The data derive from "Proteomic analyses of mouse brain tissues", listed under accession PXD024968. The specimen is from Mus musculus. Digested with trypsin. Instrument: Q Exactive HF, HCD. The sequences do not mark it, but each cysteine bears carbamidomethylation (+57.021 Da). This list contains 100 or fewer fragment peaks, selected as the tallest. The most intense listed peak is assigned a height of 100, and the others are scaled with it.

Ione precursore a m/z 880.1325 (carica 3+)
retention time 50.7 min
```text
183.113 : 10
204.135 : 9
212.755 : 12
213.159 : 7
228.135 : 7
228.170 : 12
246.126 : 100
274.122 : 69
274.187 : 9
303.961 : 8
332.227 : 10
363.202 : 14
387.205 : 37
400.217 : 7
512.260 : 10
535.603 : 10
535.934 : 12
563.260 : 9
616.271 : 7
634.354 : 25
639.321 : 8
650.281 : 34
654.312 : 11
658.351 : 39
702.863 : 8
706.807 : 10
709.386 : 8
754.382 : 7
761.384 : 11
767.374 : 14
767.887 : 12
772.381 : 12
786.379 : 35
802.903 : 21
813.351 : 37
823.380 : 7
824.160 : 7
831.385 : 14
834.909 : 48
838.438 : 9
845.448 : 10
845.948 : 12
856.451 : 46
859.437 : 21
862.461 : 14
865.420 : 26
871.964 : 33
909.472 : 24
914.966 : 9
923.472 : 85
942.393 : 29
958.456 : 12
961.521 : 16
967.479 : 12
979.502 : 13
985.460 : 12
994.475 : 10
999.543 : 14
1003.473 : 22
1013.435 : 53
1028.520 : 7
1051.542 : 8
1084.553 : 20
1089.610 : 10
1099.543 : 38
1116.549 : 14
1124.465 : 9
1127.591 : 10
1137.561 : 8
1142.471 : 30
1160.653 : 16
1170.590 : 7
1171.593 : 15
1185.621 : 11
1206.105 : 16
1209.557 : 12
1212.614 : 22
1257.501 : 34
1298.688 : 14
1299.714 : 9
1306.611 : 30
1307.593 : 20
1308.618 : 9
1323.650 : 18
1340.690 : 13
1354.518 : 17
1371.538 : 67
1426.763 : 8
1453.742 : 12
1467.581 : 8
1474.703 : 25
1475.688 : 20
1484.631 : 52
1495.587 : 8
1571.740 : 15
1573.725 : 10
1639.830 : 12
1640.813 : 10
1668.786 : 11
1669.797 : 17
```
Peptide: VKSGVTGEQIWLQINEPTPNDKGK [90%]
Elemental formula: C116H188N32O38; Matched intensity: 18%; Bonds covered: 11 of 23; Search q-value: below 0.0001; Protein match: Myomesin-1 (Myom1, Q62234); Observed mass: 2637.376 Da; Stretches of unproven order: V1-K2, S3-V5, T6-I10, N15-E16, P17-T18, P19-D21, G23-K24
Annotated peaks: y2 204.135, b2 228.170, y3 332.227, y6 658.351, y8-H2O 838.438, y8 856.451, y9-H2O 967.479, b10 999.543, y19^2 1084.553, y10 1099.543, b11 1185.621, y22^2 1206.105, y11 1212.614, b12 1298.688, y12-NH3 1323.650, y12 1340.690, b13 1426.763, y13 1453.742, y14 1639.830
Probable second peptide in the scan: CLLNDEAEYSCEVR [z=2] - b2 274.122, y2 274.187, b3 387.205, y4 563.260, b5 616.271, y6 813.351, y7 942.393, y8 1013.435, y9 1142.471, y10 1257.501, y11 1371.538, y12 1484.631